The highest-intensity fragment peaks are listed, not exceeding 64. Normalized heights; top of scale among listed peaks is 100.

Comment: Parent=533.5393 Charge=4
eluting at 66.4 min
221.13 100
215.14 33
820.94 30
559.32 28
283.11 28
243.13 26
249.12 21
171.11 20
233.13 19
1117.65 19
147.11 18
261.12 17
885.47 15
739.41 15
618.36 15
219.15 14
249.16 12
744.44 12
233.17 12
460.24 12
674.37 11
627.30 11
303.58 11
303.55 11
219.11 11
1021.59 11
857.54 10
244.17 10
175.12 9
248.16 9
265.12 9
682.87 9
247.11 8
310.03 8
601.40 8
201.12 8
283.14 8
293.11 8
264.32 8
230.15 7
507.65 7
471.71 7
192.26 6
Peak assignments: y1 (147.11), y5 (601.40), y10++ (618.36), y11++ (682.87), y12++ (739.41), y13++ (820.94), y14++ (885.47), b2 (249.12), y11-NH3++ (674.37), a2 (221.13)
Candidates, best first: {"TFLEYLEYEKDVVNIKK": "99%"}
Monoisotopic mass: 2130.1249 Da
Precursor mass error: +1.5 ppm
Intensity explained: 36%
Taxon: Bos taurus
Order not shown by the fragments: T1-F2, Y8-V12, V13-K16

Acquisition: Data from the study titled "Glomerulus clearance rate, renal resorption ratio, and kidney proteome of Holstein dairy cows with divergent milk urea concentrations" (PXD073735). Species: Bos taurus. The sample: strain: German Holstein; material: kidney cortex and medulla; medium: total mixed ration, 15% crude protein. Digestion protease: trypsin. Instrument | Q Exactive HF.